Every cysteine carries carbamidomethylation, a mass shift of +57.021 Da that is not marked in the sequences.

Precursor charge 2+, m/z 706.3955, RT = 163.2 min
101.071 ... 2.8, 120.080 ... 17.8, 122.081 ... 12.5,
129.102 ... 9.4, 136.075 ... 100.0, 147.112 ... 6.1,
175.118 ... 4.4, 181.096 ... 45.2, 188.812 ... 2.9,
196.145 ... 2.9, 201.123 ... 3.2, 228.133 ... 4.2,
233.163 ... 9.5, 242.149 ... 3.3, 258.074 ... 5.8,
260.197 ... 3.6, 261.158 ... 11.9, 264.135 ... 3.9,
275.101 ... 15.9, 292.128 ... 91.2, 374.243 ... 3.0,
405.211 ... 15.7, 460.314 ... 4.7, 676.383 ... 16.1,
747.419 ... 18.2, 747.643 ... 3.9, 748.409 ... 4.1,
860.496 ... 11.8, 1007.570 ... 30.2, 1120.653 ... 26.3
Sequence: YQIFLASESLIK
Probability correct: 99%
Precursor mass error: +0.4 ppm; Share of listed intensity explained: 83%; Bonds covered: 8 of 11; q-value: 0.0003; Measured neutral mass: 1410.776 Da
Labelled peaks:
- imm. Q, 101.071
- imm. F, 120.080
- y1-H2O, 129.102
- imm. Y, 136.075
- y1, 147.112
- SL internal, 201.123
- IF-CO internal, 233.163
- QI internal, 242.149
- y2, 260.197
- IF internal, 261.158
- a2, 264.135
- b2-NH3, 275.101
- b2, 292.128
- IFL internal, 374.243
- b3, 405.211
- y4, 460.314
- y6, 676.383
- y7, 747.419
- y8, 860.496
- y9, 1007.570
- y10, 1120.653

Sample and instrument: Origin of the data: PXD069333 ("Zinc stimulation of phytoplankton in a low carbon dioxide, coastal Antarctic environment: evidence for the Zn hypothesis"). Sample conditions: organism: marine phytoplankton community (marine metagenome); material: seawater particulate biomass on GFF filter; setting: coastal Antarctic surface ocean, shipboard incubation. enzyme=trypsin. Instrument used: Orbitrap Fusion.